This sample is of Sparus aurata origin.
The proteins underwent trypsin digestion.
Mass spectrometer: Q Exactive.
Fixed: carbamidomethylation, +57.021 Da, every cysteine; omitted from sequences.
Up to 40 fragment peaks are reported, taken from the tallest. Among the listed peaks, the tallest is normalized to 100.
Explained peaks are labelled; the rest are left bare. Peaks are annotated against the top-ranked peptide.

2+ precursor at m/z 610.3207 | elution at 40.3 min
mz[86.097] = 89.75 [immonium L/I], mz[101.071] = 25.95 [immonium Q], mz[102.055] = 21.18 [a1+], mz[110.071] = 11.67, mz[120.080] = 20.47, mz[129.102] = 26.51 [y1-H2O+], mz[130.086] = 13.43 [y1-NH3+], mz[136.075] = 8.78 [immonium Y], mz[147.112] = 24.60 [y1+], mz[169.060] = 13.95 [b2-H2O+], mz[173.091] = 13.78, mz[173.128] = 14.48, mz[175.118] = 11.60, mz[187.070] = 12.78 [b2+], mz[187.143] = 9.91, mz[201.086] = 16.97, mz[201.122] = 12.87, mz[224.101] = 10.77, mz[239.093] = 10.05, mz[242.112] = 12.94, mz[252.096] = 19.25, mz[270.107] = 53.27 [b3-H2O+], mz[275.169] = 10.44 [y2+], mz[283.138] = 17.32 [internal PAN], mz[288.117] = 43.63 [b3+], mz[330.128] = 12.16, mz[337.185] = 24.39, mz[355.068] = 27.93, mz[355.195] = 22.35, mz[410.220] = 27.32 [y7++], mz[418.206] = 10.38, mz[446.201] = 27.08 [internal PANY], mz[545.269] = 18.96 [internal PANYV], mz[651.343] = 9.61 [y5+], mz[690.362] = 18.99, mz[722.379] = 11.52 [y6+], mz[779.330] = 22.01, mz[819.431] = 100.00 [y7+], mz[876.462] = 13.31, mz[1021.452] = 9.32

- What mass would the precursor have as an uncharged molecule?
  The calculation (m/z − 1.00728) × 2 returns 1218.627 Da.

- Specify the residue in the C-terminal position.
  K (lysine).

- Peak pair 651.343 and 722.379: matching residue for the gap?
  A residue mass of 71.037, that of alanine (A), matches the observed gap of 71.036.

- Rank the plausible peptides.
  1) EGTIPANYVQK (prob. 99%)

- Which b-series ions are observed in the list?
  b2 and b3.

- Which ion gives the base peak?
  m/z 819.431 is identified as y7+, representing the last 7 residues (PANYVQK), charge 1+.